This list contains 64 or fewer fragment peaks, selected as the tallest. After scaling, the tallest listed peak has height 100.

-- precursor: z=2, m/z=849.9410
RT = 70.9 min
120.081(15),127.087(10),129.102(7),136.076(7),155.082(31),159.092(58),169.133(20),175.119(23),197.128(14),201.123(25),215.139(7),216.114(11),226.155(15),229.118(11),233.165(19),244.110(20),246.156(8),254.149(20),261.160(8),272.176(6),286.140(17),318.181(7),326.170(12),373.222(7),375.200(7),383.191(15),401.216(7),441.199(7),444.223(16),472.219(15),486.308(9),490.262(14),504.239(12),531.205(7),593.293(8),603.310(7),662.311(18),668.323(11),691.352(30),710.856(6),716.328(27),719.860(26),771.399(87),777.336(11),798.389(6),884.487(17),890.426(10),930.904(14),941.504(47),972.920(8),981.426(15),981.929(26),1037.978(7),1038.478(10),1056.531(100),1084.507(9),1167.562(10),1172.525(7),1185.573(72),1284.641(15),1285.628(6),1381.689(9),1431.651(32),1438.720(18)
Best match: LFGPVEN[+0.9840]GLPAVEEAR 99%
PTMs: deamidation on N7
Elemental formula: C76H119N19O25
Calculated mass: 1697.8625 Da
Error: +2.9 ppm
Intensity explained: 64%
Backbone bonds with an ion: 13 of 15
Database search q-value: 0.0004
Protein: Two component, sigma54 specific, transcriptional regulator, Fis family (Pden_2964, A1B6A4)
Location: 215-230
Ions assigned:
120.081: imm(F)
127.087: internal GP-CO
155.082: internal GP
169.133: internal PV-CO
175.119: y1
197.128: internal PV
201.123: internal VE-CO
229.118: internal VE
233.165: a2
246.156: y2
254.149: internal GPV
261.160: b2
286.140: internal N[+0.9840]GL
318.181: b3
326.170: internal PVE
375.200: y3
383.191: internal GPVE
401.216: internal FGPV
441.199: internal PVEN[+0.9840]
504.239: y4
593.293: y11(2+)
603.310: y5
691.352: y13(2+)
710.856: y14-H2O(2+)
719.860: y14(2+)
771.399: y7
884.487: y8
941.504: y9
1056.531: y10
1167.562: y11-H2O
1185.573: y11
1284.641: y12
1381.689: y13
1438.720: y14

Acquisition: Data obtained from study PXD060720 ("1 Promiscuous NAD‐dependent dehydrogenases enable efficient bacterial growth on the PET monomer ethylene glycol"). Sample from Paracoccus denitrificans SD1. Proteolytic enzyme: trypsin. Spectra were recorded on Orbitrap Exploris 480 using HCD fragmentation.